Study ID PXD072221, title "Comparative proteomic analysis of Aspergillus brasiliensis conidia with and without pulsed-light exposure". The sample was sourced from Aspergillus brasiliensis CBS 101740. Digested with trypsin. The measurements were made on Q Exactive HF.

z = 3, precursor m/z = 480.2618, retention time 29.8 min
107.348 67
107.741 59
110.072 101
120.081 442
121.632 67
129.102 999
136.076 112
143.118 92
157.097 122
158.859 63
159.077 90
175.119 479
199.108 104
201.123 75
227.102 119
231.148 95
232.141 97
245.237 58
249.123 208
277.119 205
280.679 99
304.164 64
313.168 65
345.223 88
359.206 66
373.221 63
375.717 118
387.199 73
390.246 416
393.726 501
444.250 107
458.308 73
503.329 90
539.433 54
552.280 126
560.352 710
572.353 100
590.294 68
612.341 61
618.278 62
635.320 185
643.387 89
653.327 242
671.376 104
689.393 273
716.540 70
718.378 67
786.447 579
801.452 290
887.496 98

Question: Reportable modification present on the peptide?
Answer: No modifications to list.

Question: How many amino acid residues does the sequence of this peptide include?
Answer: Residues: 12.

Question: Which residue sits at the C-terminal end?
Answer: Arginine, i.e. R.

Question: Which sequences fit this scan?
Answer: KFEFTPEGISKR [0.99]

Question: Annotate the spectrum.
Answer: 120.08 [imm. F] | 175.12 [y1] | 199.11 [internal TP] | 201.12 [internal IS] | 227.10 [internal PE] | 249.12 [internal FT] | 277.12 [internal FE] | 280.68 [y5++] | 373.22 [y3-NH3] | 387.20 [b3-H2O] | 390.25 [y3] | 393.73 [y7++] | 444.25 [y8++] | 503.33 [y4] | 552.28 [b4] | 560.35 [y5] | 635.32 [b5-H2O] | 653.33 [b5] | 671.38 [y6-H2O] | 689.39 [y6] | 786.45 [y7] | 887.50 [y8]

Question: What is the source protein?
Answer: Transketolase (ASPBRDRAFT_194499, A0A1L9UPI5), residues 648 to 659.

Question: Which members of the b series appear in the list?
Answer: b4 and b5.

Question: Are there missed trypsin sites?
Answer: 2 skipped, after K1 and K11.

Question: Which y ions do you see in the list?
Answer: y1, y3, y4, y5, y6, y7 and y8.